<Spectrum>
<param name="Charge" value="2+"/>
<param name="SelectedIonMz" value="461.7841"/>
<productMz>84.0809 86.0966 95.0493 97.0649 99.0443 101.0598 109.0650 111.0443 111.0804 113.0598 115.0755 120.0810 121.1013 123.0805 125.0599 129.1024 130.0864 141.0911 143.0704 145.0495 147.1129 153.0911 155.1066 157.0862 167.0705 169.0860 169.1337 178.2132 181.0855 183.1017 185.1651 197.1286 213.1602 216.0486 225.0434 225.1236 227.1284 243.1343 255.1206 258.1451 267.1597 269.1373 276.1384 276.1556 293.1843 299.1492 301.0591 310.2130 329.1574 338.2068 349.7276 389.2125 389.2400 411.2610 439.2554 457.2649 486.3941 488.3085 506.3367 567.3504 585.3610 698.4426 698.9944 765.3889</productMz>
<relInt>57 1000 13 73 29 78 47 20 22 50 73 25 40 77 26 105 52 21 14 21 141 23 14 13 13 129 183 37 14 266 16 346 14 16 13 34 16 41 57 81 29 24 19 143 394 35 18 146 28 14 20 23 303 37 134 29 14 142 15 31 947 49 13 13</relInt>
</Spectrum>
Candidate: (pyro)-ELLPVLEK, 99%
Modifications: cyclisation to pyroglutamate on the N-terminus; Calculated monoisotopic mass: 921.5535 Da; Precursor mass error: +0.1 ppm; Matched intensity: 71%; Cleavages seen: 6 of 7; Neutral mass: 921.554 Da
Identified fragments: 84.0809 -> immonium K-NH3 | 86.0966 -> immonium L/I | 129.1024 -> y1-H2O+ | 130.0864 -> y1-NH3+ | 147.1129 -> y1+ | 185.1651 -> VL-CO internal | 197.1286 -> a2+ | 213.1602 -> VL internal | 225.1236 -> b2+ | 243.1343 -> LE internal | 258.1451 -> y2-H2O+ | 276.1556 -> y2+ | 293.1843 -> y5++ | 310.2130 -> a3+ | 338.2068 -> b3+ | 349.7276 -> y6++ | 389.2400 -> y3+ | 439.2554 -> PVLE internal | 488.3085 -> y4+ | 567.3504 -> y5-H2O+ | 585.3610 -> y5+ | 698.4426 -> y6+

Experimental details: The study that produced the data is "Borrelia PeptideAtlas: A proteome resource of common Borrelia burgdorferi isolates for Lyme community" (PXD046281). Source organism: Borreliella burgdorferi. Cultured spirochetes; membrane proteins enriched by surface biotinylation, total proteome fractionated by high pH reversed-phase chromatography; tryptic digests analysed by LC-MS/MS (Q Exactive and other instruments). Conditions of this sample: run type: fraction series; strain: B31-5A4; extract: total proteome, high pH reversed-phase fractionation; fraction: fraction 3.